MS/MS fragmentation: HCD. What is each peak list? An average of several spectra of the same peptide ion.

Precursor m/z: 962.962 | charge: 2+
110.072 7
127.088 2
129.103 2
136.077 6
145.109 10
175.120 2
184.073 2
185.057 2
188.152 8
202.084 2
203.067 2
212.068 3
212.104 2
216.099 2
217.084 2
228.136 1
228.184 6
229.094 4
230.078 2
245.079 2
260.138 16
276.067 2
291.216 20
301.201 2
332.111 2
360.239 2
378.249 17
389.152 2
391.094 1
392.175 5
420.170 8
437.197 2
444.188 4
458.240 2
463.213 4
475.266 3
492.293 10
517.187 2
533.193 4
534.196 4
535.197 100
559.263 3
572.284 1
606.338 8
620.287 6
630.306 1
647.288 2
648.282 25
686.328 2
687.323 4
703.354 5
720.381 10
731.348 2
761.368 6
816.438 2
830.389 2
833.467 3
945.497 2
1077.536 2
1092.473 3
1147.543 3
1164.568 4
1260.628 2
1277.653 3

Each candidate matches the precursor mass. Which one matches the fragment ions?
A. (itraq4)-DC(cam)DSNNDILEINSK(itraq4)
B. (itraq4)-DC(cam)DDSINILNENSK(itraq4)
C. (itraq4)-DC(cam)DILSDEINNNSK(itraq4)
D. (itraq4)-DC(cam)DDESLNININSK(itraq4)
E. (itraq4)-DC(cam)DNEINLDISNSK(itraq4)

Chosen: C ((itraq4)-DC(cam)DILSDEINNNSK(itraq4)). Series b and y, matched ions: 6 for A, 6 for B, 15 for C, 6 for D and 6 for E.

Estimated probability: 99%
Fragment annotation: 291.216: y1+ | 378.249: y2+ | 492.293: y3+ | 606.338: y4+ | 720.381: y5+ | 833.467: y6+ | 1077.536: y8+ | 1164.568: y9+ | 1277.653: y10+ | 260.138: b1+ | 420.170: b2+ | 535.197: b3+ | 648.282: b4+ | 761.368: b5+ | 1092.473: b8+ | 360.239: y2-H2O+ | 475.266: y3-NH3+ | 703.354: y5-NH3+ | 816.438: y6-NH3+ | 1147.543: y9-NH3+ | 1260.628: y10-NH3+ | 517.187: b3-H2O+ | 830.389: b6-H2O+ | 392.175: a2+ | 620.287: a4+ | 184.073: int. NS-H2O | 185.057: int. SD-H2O | 202.084: int. NS | 203.067: int. SD | 217.084: int. DE-CO | 228.136: int. IN | 229.094: int. NN | 245.079: int. DE | 276.067: int. C(cam)D | 332.111: int. SDE | 389.152: int. C(cam)DI | 145.109: whole tag